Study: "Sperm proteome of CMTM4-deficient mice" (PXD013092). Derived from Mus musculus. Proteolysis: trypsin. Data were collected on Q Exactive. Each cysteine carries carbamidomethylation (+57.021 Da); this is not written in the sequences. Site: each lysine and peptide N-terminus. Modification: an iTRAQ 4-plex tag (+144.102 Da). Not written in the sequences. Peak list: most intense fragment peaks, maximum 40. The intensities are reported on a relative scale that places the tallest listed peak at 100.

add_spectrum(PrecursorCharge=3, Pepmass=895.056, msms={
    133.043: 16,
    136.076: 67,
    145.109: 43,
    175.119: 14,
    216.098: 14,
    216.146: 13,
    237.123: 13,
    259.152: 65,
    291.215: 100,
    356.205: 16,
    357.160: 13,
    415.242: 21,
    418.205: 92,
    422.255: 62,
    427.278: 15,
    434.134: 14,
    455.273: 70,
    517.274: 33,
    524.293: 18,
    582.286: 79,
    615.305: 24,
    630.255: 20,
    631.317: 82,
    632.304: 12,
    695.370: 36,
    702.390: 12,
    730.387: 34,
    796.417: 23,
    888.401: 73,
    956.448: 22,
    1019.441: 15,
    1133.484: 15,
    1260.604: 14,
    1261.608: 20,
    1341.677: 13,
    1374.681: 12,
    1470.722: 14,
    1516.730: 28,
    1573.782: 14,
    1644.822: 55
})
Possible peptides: {"NPVCGTDMNTYSNECTLCMK": 0.99}
Mods: only the fixed ones | Formula: C102[13C]6H175N29[15N]2O38S5 | Monoisotopic mass: 2682.1460 Da | Share of listed intensity explained: 61% | Cleavages seen: 13 of 19 | Source protein: Serine protease inhibitor Kazal-type 2 (Spink2, Q8BMY7) | Location: 51-70 | Taxon: Mus musculus | Observed mass: 2682.146 Da | Specificity: one end was not made by the enzyme | Residues whose order the peaks leave open: G5-D7, T10-E14
Peak annotations: 133.043 is immonium C(cam) | 136.076 is immonium Y | 145.109 is cleaved tag | 216.098 is int(NT) | 259.152 is b1 | 291.215 is y1 | 356.205 is b2 | 357.160 is int(PVC) | 422.255 is y2 | 427.278 is a3 | 434.134 is int(CGTD) | 455.273 is b3 | 582.286 is y3 | 615.305 is b4 | 630.255 is int(PVCGTD) | 695.370 is y4 | 796.417 is y5 | 888.401 is b7 | 956.448 is y6 | 1019.441 is b8 | 1133.484 is b9